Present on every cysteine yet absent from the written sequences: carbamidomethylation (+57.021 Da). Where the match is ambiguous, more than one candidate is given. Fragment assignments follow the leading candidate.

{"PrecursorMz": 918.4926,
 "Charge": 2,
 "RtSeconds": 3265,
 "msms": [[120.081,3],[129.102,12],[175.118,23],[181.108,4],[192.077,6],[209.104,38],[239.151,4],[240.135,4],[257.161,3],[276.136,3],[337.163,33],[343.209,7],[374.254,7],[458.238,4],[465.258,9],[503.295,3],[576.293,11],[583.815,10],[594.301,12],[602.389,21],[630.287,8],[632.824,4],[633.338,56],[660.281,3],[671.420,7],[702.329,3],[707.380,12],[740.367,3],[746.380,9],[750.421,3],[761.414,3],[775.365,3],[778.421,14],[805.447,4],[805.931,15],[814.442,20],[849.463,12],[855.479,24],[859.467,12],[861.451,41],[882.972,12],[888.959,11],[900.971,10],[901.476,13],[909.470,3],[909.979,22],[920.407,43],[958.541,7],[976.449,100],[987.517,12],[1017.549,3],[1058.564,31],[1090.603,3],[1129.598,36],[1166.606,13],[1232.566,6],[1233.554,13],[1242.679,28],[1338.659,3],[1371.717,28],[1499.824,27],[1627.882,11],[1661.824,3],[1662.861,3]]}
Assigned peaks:
175.118,y1
374.254,y3
503.295,y4
746.380,y6
859.467,y7
987.517,y8
1058.564,y9
1129.598,y10
1242.679,y11
1371.717,y12
1499.824,y13
750.421,y13++
1627.882,y14
814.442,y14++
882.972,y15++
209.104,b2
337.163,b3
465.258,b4
594.301,b5
707.380,b6
778.421,b7
849.463,b8
1090.603,b10
805.447,y14-H2O++
805.931,y14-NH3++
576.293,b5-H2O
181.108,a2
909.979,precursor-NH3++
257.161,int QK
Candidate sequences:
* AHQKELAAQLNEEAKR (0.99)
Modified residues: none
Calculated mass: 1834.9650 Da
Explained intensity: 50%
Backbone bonds with an ion: 13 of 15
Protein's organism: Homo sapiens
Order not shown by the fragments: N11-E12, A14-K15

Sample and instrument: In terms of species, the sample is from Homo sapiens. Conditions of this sample: strain: HCC1937; material: cells; extract: HLA class I bound peptides (immunoprecipitation); method: Q Exactive. Fragmentation method: HCD.